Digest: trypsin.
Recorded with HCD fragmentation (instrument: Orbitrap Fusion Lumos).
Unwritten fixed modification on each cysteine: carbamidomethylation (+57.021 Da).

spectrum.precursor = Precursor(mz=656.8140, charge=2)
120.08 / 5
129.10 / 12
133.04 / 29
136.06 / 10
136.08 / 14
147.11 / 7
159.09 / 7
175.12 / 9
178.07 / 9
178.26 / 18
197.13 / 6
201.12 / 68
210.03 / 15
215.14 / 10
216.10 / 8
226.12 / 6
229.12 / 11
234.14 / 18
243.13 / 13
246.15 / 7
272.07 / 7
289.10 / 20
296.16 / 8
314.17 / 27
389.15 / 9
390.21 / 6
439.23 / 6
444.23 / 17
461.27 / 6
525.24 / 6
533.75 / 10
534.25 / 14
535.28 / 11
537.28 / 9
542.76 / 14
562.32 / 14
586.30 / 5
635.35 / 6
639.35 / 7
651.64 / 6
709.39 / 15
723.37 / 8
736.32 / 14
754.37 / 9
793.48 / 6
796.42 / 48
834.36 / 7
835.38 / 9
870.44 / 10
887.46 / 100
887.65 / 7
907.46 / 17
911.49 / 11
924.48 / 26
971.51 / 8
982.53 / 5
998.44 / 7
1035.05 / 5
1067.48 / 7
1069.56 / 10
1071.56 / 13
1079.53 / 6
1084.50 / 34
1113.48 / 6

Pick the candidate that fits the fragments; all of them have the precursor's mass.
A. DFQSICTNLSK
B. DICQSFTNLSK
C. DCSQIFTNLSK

Select B (DICQSFTNLSK). Tally of matched b and y ions: 4 for A, 11 for B and 5 for C.

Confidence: 0.99
Peak annotations: 120.08 is Imm-F, 129.10 is y1-H2O, 133.04 is Imm-C(cam), 147.11 is y1, 201.12 is a2, 229.12 is b2, 234.14 is y2, 389.15 is b3, 390.21 is y7-NH3^2+, 461.27 is y4, 533.75 is y9-H2O^2+, 534.25 is y9-NH3^2+, 542.76 is y9^2+, 562.32 is y5, 709.39 is y6, 796.42 is y7, 907.46 is y8-NH3, 924.48 is y8, 1067.48 is y9-NH3, 1084.50 is y9